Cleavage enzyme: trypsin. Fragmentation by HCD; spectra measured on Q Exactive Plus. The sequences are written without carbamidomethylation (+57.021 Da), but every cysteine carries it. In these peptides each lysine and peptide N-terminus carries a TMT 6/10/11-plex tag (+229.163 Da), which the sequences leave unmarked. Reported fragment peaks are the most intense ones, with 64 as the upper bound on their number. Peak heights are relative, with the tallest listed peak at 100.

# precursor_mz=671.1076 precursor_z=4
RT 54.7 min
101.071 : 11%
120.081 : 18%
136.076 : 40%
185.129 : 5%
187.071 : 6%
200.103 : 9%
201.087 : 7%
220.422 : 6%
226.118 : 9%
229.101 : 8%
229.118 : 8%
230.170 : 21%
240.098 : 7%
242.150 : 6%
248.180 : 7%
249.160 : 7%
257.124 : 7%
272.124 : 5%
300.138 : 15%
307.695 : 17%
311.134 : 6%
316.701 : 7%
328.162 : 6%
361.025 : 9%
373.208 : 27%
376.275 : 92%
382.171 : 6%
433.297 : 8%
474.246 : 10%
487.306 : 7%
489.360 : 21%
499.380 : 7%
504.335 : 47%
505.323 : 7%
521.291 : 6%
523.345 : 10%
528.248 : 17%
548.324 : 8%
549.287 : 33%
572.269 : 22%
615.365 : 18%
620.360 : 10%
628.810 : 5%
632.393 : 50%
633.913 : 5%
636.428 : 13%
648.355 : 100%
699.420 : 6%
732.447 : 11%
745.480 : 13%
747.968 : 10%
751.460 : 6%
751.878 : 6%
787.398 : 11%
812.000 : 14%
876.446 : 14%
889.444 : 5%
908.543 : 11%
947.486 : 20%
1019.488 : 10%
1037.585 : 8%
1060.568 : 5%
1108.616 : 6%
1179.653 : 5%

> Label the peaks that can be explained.
376.275 → y1 +K
504.335 → y2 +Q
632.393 → y3 +Q
316.701 → y3^2
745.480 → y4 +I
908.543 → y5 +Y
1037.585 → y6 +E
1108.616 → y7 +A
1179.653 → y8 +A
549.287 → b3 +DGF
648.355 → b4 +V
876.446 → b6 +PM
947.486 → b7 +A
1060.568 → b8 +L
487.306 → y2-NH3
615.365 → y3-NH3
521.291 → a3
620.360 → a4
185.129 → int AL
187.071 → int DA
200.103 → int AQ
201.087 → int AE
229.101 → int PM
229.118 → int LD
242.150 → int IQ
257.124 → int QQ
272.124 → int AAE
300.138 → int PMA
328.162 → int AQQ
528.248 → int PMALD
101.071 → imm. Q
120.081 → imm. F
136.076 → imm. Y
230.170 → cleaved tag

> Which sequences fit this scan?
DGFVPMALDAQQAAEYIQQK
ID confidence: 99%

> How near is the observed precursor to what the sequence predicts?
The calculated m/z equals 671.1057; accordingly, the error equals +2.9 ppm.

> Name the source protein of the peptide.
Tripartite tricarboxylate transporter substrate binding protein (DQK91_02530, A0A6P1ZLY3), residues 284 to 303.

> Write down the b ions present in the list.
b3, b4, b6, b7 and b8.